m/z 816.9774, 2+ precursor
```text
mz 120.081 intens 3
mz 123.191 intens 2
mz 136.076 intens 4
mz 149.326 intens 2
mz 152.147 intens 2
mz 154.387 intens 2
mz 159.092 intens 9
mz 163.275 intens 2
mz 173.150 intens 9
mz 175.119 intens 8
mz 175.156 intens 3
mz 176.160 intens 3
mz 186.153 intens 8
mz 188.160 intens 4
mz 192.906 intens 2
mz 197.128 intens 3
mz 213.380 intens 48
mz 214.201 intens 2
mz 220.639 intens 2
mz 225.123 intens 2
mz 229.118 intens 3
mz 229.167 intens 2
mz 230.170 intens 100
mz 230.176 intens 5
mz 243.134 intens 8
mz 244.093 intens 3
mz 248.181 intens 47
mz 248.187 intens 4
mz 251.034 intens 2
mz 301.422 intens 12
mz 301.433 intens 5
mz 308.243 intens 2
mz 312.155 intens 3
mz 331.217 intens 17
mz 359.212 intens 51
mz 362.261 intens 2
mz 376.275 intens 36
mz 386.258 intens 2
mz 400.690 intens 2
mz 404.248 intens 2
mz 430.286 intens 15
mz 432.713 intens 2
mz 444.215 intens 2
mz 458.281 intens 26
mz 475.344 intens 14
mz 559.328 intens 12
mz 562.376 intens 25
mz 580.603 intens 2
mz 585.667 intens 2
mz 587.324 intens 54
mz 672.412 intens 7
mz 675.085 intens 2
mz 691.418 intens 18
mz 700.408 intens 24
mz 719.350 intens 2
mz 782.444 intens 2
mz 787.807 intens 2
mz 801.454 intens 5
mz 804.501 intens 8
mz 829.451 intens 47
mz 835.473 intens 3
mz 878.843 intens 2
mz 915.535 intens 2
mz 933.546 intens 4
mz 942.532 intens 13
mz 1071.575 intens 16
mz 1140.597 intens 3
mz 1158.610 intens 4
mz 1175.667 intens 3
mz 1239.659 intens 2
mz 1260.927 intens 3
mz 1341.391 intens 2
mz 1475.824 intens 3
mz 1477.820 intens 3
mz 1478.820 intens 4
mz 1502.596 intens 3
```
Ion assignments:
225.123 internal-EL-H2O
229.118 internal-VE
230.170 tag ion
243.134 internal-EL
331.217 a1
359.212 b1
376.275 y1
430.286 a2
458.281 b2
475.344 y2
559.328 a3
562.376 y3
587.324 b3
672.412 a4
691.418 y4
700.408 b4
801.454 a5
804.501 y5
829.451 b5
915.535 y6-H2O
933.546 y6
942.532 b6
1071.575 b7
1140.597 b8-H2O
1158.610 b8
1175.667 y8
1239.659 b9-H2O
Peptide call: [TMT6plex]-EVELELESVK[TMT6plex] - 0.99
Mods: a TMT 6/10/11-plex tag on the N-terminus and a TMT 6/10/11-plex tag on K10 | Molecular formula: C67[13C]8H127N13[15N]2O24 | Theoretical neutral mass: 1631.9387 Da | Backbone bonds with an ion: 9 of 9 | Protein match: Centriole and centriolar satellite protein OFD1 (Ofd1, Q80Z25) | Protein's organism: Mus musculus

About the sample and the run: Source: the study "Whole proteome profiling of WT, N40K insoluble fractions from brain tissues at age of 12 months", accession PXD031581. Species: Mus musculus. Insoluble proteome of hippocampus from 12-month-old wild-type and N40K transgenic mice (splicing-related Alzheimer's disease model) was profiled to find protein changes in insoluble fractions. Samples were TMT-multiplexed and fractionated by basic pH reverse-phase chromatography before LC-MS/MS. Conditions of this sample: run type: fraction series; material: hippocampus; time: 12 months of age; extract: RIPA-insoluble fraction (8 M urea, 2% SDS); tmt mix: wild type and N40K transgenic; fraction: 30. Protease: trypsin. Fragmentation was carried out by HCD, with Q Exactive HF as the instrument.